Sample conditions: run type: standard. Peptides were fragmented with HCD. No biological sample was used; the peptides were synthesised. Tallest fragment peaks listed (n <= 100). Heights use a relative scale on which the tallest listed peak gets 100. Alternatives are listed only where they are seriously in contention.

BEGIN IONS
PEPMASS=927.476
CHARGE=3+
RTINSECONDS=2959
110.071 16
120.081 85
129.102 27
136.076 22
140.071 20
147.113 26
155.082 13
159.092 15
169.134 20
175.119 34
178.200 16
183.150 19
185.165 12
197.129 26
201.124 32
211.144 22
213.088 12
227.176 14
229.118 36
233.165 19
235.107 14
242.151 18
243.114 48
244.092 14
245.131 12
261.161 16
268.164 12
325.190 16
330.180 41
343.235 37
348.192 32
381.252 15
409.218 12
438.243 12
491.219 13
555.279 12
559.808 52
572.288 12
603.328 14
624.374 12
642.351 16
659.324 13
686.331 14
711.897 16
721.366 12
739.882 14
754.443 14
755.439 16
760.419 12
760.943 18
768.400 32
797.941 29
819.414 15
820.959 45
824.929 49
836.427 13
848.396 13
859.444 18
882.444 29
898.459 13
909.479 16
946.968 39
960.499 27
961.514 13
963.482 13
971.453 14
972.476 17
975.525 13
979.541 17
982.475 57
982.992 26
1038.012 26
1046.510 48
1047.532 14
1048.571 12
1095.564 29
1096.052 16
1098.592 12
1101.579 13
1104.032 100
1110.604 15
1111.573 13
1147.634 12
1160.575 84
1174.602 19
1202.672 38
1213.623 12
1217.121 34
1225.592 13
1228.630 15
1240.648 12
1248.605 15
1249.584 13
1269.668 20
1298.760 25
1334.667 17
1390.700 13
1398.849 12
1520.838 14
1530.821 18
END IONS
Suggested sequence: LSFLLDQAEDLGSWSPPAGSPPRSPR
Estimated confidence: firm
Chemical formula: C124H190N34O39
Theoretical neutral mass: 2779.3929 Da
Bond coverage: 14 of 25
Peaks accounted for: 120.081 -> imm F, 159.092 -> imm W, 175.119 -> y1, 201.124 -> b2, 330.180 -> b3-H2O, 348.192 -> b3, 559.808 -> y11 2+, 603.328 -> y12 2+, 739.882 -> y14 2+, 768.400 -> y15 2+, 824.929 -> y16 2+, 836.427 -> y8-NH3, 882.444 -> y17 2+, 946.968 -> y18 2+, 982.475 -> y19 2+, 1038.012 -> y20-NH3 2+, 1046.510 -> y20 2+, 1101.579 -> y11-NH3, 1104.032 -> y21 2+, 1160.575 -> y22 2+, 1217.121 -> y23 2+, 1228.630 -> b11-NH3, 1390.700 -> p 2+